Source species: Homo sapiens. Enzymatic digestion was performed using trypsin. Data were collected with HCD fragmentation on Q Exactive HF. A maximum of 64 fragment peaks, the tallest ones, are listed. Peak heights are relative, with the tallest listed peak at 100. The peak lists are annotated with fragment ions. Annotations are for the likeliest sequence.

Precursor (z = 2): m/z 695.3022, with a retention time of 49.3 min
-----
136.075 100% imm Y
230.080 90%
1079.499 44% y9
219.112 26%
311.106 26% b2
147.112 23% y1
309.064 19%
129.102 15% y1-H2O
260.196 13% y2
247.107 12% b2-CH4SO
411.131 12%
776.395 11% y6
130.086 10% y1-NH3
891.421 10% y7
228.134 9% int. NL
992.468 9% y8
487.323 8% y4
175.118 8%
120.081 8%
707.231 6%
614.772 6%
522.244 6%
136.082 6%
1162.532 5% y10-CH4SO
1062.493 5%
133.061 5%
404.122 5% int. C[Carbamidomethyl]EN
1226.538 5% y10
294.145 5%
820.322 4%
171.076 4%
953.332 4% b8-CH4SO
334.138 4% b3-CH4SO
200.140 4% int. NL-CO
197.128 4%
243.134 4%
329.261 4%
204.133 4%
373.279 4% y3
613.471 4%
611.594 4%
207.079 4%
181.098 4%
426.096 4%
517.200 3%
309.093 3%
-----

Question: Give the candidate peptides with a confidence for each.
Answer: YM[Oxidation]STDC[Carbamidomethyl]ENLLK
Est. probability: 0.99
Other candidates: nothing close

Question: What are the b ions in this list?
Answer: b2.

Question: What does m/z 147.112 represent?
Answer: The peak at m/z 147.112 is y1: the last residue (K), charge 1+.

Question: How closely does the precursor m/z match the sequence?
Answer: Error -3.9 ppm vs. calculated m/z 695.3049.